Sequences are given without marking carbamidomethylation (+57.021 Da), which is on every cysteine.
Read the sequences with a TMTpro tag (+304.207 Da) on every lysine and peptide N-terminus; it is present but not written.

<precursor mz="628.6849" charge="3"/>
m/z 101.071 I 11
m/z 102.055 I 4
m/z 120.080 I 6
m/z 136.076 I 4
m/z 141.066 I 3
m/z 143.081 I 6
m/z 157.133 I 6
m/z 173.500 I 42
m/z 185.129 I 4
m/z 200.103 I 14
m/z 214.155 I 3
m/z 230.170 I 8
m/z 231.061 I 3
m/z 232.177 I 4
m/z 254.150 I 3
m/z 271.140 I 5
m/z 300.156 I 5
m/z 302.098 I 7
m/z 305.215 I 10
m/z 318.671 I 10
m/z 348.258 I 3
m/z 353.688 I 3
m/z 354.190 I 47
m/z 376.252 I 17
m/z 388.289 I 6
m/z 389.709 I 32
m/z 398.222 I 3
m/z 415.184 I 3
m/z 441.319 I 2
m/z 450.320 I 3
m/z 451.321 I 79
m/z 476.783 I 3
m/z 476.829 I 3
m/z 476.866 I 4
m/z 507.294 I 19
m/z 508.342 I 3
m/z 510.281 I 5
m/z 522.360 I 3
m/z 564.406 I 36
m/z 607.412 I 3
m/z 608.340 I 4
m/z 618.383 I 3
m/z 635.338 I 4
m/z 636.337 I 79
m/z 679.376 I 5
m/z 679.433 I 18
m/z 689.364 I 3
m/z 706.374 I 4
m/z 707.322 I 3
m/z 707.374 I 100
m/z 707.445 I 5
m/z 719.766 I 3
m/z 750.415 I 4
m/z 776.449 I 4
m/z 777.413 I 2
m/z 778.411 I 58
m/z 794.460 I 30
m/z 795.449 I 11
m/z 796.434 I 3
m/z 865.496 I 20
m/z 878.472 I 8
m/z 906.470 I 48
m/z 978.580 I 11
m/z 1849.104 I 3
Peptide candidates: {"AMEAAQLADDLK": "99%"}
Mods: only the fixed ones
Formula: C69[13C]14H140N16[15N]4O26S
Monoisotopic mass: 1883.0319 Da
Explained intensity: 72%
Bond coverage: 11 of 11
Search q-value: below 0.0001
Protein match: E3 ubiquitin-protein ligase BRE1A (Rnf20, Q5DTM8)
Residues: 835-846
Precursor neutral mass: 1883.033 Da
Assigned peaks:
Imm-Q	101.071
Imm-E	102.055
int(AA)	143.081
int(LA-CO)	157.133
int(LA)	185.129
int(AQ)	200.103
int(DD)	231.061
int(AAQ)	271.140
int(LAD)	300.156
int(ADD)	302.098
cleaved tag	305.215
a1	348.258
b1	376.252
int(LADD)	415.184
y1	451.321
b2	507.294
y2	564.406
a3	608.340
b3	636.337
a4	679.376
y3	679.433
b4-H2O	689.364
b4	707.374
a5	750.415
y4-H2O	776.449
b5	778.411
y4	794.460
y5	865.496
a6	878.472
b6	906.470
y6	978.580

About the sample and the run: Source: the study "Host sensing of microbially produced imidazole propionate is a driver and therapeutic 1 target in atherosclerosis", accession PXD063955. The sample under study is from Mus musculus. Proteins were cut into peptides with trypsin. The peptide ions were fragmented by HCD; the mass spectrometer was Orbitrap Fusion.